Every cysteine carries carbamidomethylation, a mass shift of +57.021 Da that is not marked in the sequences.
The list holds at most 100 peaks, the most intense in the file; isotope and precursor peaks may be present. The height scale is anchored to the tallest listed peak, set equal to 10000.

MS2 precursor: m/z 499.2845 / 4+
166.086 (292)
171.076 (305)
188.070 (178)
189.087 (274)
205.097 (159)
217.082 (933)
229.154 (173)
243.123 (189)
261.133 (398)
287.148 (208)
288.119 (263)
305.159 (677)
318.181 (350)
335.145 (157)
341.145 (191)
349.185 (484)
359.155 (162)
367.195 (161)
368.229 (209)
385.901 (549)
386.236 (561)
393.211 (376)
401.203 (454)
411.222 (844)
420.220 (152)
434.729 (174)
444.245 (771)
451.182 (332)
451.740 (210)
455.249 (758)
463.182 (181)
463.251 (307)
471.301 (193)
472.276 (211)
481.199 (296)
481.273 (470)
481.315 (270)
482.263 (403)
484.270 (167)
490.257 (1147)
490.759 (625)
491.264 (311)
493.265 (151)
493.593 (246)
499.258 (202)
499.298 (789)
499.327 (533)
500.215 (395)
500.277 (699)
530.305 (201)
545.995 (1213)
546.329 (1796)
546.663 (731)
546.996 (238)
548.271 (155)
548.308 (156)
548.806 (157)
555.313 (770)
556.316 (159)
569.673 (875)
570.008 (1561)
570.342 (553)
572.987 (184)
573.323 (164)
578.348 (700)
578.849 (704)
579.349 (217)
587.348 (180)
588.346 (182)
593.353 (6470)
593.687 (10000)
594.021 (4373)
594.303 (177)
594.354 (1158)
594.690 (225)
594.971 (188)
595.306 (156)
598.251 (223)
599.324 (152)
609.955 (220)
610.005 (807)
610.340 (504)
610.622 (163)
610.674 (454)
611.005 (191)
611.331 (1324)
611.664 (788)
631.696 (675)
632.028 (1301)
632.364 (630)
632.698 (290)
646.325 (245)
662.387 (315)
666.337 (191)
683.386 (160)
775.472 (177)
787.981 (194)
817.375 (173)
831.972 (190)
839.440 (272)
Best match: TDAAPRAGVPSLKAAIAAKW
Assignment confidence: 90%
Lower-ranked matches: none
Mods: none; Cleavages seen: 7 of 19; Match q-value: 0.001; Protein match: superoxide dismutase (MSD3, A8J3M8); Organism: Chlamydomonas reinhardtii; Observed mass: 1993.109 Da; Order not fixed by the main ion series: P5-V9, P10-A15, I16-K19
Peak annotations: 189.087: a2 | 205.097: y1 | 217.082: b2 | 288.119: b3 | 341.145: b4-H2O | 359.155: b4 | 385.901: y11+++ | 386.236: y11+++ isotope | 411.222: b9-H2O++ | 420.220: b9++ | 545.995: y16+++ | 546.329: y16+++ isotope | 546.663: y16+++ 2nd isotope | 546.996: y16+++ 3rd isotope | 569.673: y17+++ | 570.008: y17+++ isotope | 570.342: y17+++ 2nd isotope | 578.348: y11++ | 578.849: y11++ isotope | 579.349: y11++ 2nd isotope | 588.346: y5 | 593.353: y18+++ | 593.687: y18+++ isotope | 594.021: y18+++ 2nd isotope | 594.303: b6-H2O | 594.354: y18+++ 3rd isotope | 631.696: y19+++ | 632.028: y19+++ isotope | 632.364: y19+++ 2nd isotope | 632.698: y19+++ 3rd isotope | 839.440: b9

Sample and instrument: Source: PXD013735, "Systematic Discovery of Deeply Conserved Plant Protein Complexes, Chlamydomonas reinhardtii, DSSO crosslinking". Taxonomy: Chlamydomonas reinhardtii. Enzyme: chymotrypsin. Setup: Orbitrap Fusion Lumos, CID.